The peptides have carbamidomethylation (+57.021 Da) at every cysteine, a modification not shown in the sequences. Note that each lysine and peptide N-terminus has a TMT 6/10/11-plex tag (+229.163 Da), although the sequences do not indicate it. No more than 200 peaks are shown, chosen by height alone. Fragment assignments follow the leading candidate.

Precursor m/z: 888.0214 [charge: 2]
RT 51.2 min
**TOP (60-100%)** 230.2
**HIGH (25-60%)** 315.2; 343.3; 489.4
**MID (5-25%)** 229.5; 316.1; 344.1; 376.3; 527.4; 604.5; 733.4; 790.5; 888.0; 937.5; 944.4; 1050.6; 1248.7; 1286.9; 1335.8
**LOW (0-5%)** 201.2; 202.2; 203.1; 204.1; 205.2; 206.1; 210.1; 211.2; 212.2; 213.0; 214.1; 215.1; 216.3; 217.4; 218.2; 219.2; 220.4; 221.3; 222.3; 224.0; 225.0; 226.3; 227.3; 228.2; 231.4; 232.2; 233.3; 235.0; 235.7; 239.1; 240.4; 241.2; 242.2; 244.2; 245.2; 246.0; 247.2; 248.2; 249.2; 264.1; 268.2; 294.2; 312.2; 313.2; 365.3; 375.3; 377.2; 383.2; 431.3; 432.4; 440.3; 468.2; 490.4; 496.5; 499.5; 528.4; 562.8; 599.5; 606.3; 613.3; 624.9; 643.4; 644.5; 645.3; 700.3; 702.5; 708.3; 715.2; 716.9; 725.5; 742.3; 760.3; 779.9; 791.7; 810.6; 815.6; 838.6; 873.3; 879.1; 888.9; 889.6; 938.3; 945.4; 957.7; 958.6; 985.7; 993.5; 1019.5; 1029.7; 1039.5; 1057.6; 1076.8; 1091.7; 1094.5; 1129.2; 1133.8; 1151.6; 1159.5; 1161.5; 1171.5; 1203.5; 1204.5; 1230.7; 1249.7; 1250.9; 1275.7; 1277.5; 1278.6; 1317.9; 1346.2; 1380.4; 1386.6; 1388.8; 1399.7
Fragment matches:
y1 +K: 376.3
y2 +I: 489.4
y3 +D: 604.5
y4 +E: 733.4
y5 +G: 790.5
y6 +F: 937.5
y7 +L: 1050.6
y8 +T: 1151.6
y9 +P: 1248.7
y9^2+: 624.9
y10 +S: 1335.8
y11^2+ +P: 716.9
b1 +I: 343.3
b2 +P: 440.3
b3 +S: 527.4
b5 +PT: 725.5
b6 +L: 838.6
b7 +F: 985.7
b10 +GED: 1286.9
a1: 315.2
a3: 499.5
a6: 810.6
precursor-H2O^2+: 879.1
y1 isotope: 377.2
y2 isotope: 490.4
b3 isotope: 528.4
y5 isotope: 791.7
y9 isotope: 1249.7
Likeliest peptide: IPSPTLFGEDIK (confidence 99%)
Precursor error: +0.0 ppm
Share of listed intensity explained: 52%
Cleavages seen: 11 of 11
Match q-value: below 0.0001
Neutral mass: 1774.028 Da
Stretches of unproven order: none

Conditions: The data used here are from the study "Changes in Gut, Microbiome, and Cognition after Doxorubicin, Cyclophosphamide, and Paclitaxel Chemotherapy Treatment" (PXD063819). The analysed material came from Mus musculus. Proteins were proteolysed with trypsin. Spectrometer: Orbitrap Eclipse. MS2 resolution: low (0.5 m/z tolerance).